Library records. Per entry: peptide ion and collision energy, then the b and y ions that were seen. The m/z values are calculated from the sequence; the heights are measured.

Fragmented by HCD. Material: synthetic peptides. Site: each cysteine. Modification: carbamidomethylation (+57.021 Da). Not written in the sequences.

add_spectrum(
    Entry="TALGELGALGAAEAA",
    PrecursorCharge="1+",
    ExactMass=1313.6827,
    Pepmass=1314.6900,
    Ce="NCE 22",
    data={585.324: (5, "b6"), 602.314: (22, "y7"), 642.346: (5, "b7"), 673.352: (10, "y8"), 713.383: (42, "b8"), 730.373: (26, "y9"), 826.467: (78, "b9"), 843.457: (14, "y10"), 883.488: (27, "b10"), 954.525: (66, "b11"), 1025.563: (62, "b12"), 1029.521: (11, "y12"), 1142.605: (10, "y13"), 1154.605: (100, "b13"), 1225.642: (84, "b14")}
)

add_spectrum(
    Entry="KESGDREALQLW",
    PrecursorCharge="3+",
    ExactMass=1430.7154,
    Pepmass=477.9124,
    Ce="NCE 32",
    data={205.097: (100, "y1"), 258.145: (7, "b2"), 318.181: (23, "y2"), 345.177: (2, "b3"), 401.688: (4, "b7(2+)"), 402.198: (2, "b4"), 437.207: (35, "b8(2+)"), 493.749: (68, "b9(2+)"), 517.225: (4, "b5"), 544.280: (13, "y9(2+)"), 557.778: (93, "b10(2+)"), 614.320: (15, "b11(2+)"), 673.326: (2, "b6"), 802.369: (4, "b7"), 873.406: (13, "b8"), 986.490: (48, "b9"), 1087.553: (2, "y9"), 1114.549: (23, "b10")}
)

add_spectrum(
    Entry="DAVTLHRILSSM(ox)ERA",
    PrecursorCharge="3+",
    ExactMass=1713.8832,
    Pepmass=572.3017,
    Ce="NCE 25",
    data={187.071: (22, "b2"), 246.156: (2, "y2"), 286.140: (12, "b3"), 387.187: (8, "b4"), 397.219: (6, "b7(2+)"), 453.761: (9, "b8(2+)"), 500.271: (2, "b5"), 539.787: (10, "y9(2+)"), 553.819: (2, "b10(2+)"), 608.317: (37, "y10(2+)"), 637.330: (2, "b6"), 664.859: (27, "y11(2+)"), 696.298: (10, "y6"), 715.383: (100, "y12(2+)"), 764.917: (33, "y13(2+)"), 800.435: (2, "y14(2+)"), 809.382: (5, "y7"), 922.466: (1, "y8")}
)

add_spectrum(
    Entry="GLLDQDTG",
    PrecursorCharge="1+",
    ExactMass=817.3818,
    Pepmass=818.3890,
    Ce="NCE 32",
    data={171.113: (92, "b2"), 177.087: (25, "y2"), 284.197: (77, "b3"), 292.114: (15, "y3"), 399.224: (100, "b4"), 420.173: (32, "y4"), 527.282: (15, "b5"), 535.199: (9, "y5"), 642.309: (15, "b6"), 648.284: (9, "y6"), 743.357: (14, "b7")}
)

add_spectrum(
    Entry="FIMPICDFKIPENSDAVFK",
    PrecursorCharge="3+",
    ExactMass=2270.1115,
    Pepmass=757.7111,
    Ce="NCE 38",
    data={147.113: (23, "y1"), 261.160: (90, "b2"), 294.181: (52, "y2"), 392.200: (3, "b3"), 393.250: (10, "y3"), 464.287: (23, "y4"), 503.746: (16, "y9(2+)"), 579.314: (5, "y5"), 666.346: (8, "y6"), 762.368: (9, "b6"), 780.389: (15, "y7"), 835.398: (1, "y14(2+)"), 909.431: (11, "y8"), 940.467: (3, "y16(2+)"), 989.476: (6, "b17(2+)"), 1005.987: (3, "y17(2+)"), 1006.484: (100, "y9"), 1119.568: (18, "y10"), 1247.663: (5, "y11"), 1394.731: (3, "y12")}
)

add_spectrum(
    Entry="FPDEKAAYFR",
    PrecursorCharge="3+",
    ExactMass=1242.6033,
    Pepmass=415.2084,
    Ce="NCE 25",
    data={175.119: (3, "y1"), 245.128: (2, "b2"), 322.187: (5, "y2"), 344.669: (1, "b6(2+)"), 360.155: (3, "b3"), 378.214: (4, "y6(2+)"), 442.735: (11, "y7(2+)"), 485.251: (12, "y3"), 489.198: (1, "b4"), 500.248: (25, "y8(2+)"), 548.775: (100, "y9(2+)"), 556.288: (15, "y4"), 617.293: (1, "b5"), 627.325: (19, "y5"), 755.420: (5, "y6"), 884.462: (4, "y7"), 999.489: (2, "y8")}
)

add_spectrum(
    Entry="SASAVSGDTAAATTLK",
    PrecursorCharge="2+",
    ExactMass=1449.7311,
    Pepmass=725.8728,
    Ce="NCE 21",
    data={147.113: (4, "y1"), 159.076: (3, "b2"), 246.108: (4, "b3"), 317.146: (24, "b4"), 361.245: (5, "y3"), 416.214: (37, "b5"), 462.292: (5, "y4"), 503.246: (28, "b6"), 533.329: (3, "y5"), 560.267: (2, "b7"), 567.804: (7, "y12(2+)"), 603.322: (5, "y13(2+)"), 646.838: (21, "y14(2+)"), 675.294: (3, "b8"), 675.404: (4, "y7"), 776.451: (4, "y8"), 891.478: (7, "y9"), 918.416: (2, "b11"), 948.500: (73, "y10"), 989.453: (3, "b12"), 1035.532: (100, "y11"), 1090.501: (3, "b13"), 1134.600: (27, "y12"), 1205.637: (4, "y13")}
)

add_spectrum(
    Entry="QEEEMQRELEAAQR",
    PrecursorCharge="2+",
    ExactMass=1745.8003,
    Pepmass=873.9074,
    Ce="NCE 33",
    data={175.119: (74, "y1"), 258.108: (16, "b2"), 303.178: (8, "y2"), 374.215: (12, "y3"), 445.252: (84, "y4"), 516.194: (5, "b4"), 574.294: (17, "y5"), 616.314: (60, "y10(2+)"), 651.785: (6, "b10(2+)"), 680.836: (70, "y11(2+)"), 687.378: (30, "y6"), 745.357: (100, "y12(2+)"), 809.878: (8, "y13(2+)"), 816.421: (30, "y7"), 1060.436: (7, "b8"), 1302.563: (29, "b10"), 1572.696: (12, "b13")}
)

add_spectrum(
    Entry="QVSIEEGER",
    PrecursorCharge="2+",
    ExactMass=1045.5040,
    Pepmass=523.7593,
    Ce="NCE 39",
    data={175.119: (53, "y1"), 228.134: (16, "b2"), 304.162: (4, "y2"), 315.166: (34, "b3"), 361.183: (60, "y3"), 428.250: (5, "b4"), 490.226: (49, "y4"), 619.268: (76, "y5"), 732.352: (19, "y6"), 819.384: (100, "y7"), 918.453: (7, "y8")}
)

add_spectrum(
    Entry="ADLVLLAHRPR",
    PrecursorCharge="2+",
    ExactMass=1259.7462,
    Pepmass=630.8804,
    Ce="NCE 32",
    data={175.119: (8, "y1"), 187.071: (2, "b2"), 272.172: (21, "y2"), 300.155: (33, "b3"), 318.688: (3, "y5(2+)"), 375.230: (7, "y6(2+)"), 399.224: (18, "b4"), 428.273: (4, "y3"), 431.772: (14, "y7(2+)"), 481.306: (7, "y8(2+)"), 512.308: (9, "b5"), 537.848: (100, "y9(2+)"), 565.332: (11, "y4"), 595.362: (3, "y10(2+)"), 625.392: (2, "b6"), 636.369: (15, "y5"), 696.429: (2, "b7"), 749.453: (17, "y6"), 833.488: (1, "b8"), 862.537: (16, "y7"), 961.605: (4, "y8"), 989.589: (8, "b9"), 1086.642: (1, "b10")}
)

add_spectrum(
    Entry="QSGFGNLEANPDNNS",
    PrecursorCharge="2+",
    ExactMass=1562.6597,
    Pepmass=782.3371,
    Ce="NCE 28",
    data={216.098: (9, "b2"), 220.093: (14, "y2"), 273.119: (4, "b3"), 334.136: (9, "y3"), 420.188: (5, "b4"), 449.163: (3, "y4"), 477.209: (3, "b5"), 546.215: (100, "y5"), 591.252: (5, "b6"), 660.258: (17, "y6"), 704.336: (9, "b7"), 731.295: (4, "y7"), 833.379: (9, "b8"), 904.416: (14, "b9"), 973.422: (5, "y9"), 1018.459: (23, "b10"), 1230.539: (4, "b12"), 1344.582: (3, "b13")}
)

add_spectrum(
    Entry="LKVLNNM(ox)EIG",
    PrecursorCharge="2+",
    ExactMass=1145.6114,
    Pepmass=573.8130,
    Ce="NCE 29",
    data={189.123: (74, "y2"), 242.186: (35, "b2"), 318.166: (33, "y3"), 341.255: (21, "b3"), 341.716: (4, "b6(2+)"), 415.234: (26, "b7(2+)"), 454.339: (29, "b4"), 465.201: (4, "y4"), 479.755: (56, "b8(2+)"), 536.297: (5, "b9(2+)"), 568.382: (8, "b5"), 579.244: (3, "y5"), 682.425: (8, "b6"), 693.287: (3, "y6"), 806.371: (1, "y7"), 829.460: (14, "b7"), 905.440: (2, "y8"), 958.503: (100, "b8"), 1033.535: (2, "y9")}
)

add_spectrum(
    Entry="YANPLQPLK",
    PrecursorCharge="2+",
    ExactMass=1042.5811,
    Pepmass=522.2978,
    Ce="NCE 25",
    data={147.113: (5, "y1"), 235.108: (52, "b2"), 348.226: (13, "y6(2+)"), 349.151: (31, "b3"), 357.250: (26, "y3"), 405.248: (39, "y7(2+)"), 440.766: (1, "y8(2+)"), 446.203: (1, "b4"), 485.308: (6, "y4"), 559.287: (2, "b5"), 598.392: (6, "y5"), 687.346: (7, "b6"), 695.445: (100, "y6"), 809.488: (64, "y7"), 880.525: (19, "y8"), 897.483: (2, "b8")}
)

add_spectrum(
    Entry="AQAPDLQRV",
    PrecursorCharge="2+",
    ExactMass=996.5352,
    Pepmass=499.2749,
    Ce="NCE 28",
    data={200.103: (74, "b2"), 271.140: (28, "b3"), 274.187: (2, "y2"), 364.208: (29, "y6(2+)"), 399.727: (15, "y7(2+)"), 402.246: (3, "y3"), 515.330: (12, "y4"), 630.357: (8, "y5"), 727.410: (100, "y6"), 798.447: (69, "y7")}
)